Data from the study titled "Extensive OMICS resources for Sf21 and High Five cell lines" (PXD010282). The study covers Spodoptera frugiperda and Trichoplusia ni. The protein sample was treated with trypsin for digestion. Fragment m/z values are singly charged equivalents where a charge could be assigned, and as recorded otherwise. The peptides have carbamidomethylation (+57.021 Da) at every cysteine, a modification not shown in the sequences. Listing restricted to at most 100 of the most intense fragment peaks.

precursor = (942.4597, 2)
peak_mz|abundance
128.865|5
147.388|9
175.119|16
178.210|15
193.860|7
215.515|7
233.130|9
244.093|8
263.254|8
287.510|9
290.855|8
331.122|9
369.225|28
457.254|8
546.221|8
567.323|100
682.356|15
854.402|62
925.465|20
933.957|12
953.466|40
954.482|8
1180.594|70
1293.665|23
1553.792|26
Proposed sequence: QDSPYINLVGDDPTPPR - 99%
Molecular formula: C82H126N22O29; Precursor error: -0.7 ppm; Share of listed intensity explained: 77%; Cleavages seen: 10 of 16; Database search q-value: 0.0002; Neutral mass: 1882.905 Da; Residues whose order the peaks leave open: Q1-D2, P4-Y5, N7-L8, G10-D11, P13-T14
Peak labels:
ion	m/z
y1+	175.119
y3+	369.225
y5+	567.323
y6+	682.356
y8+	854.402
y9+	953.466
y11+	1180.594
y12+	1293.665
y14+	1553.792
b2+	244.093
b3+	331.122
precursor-NH3++	933.957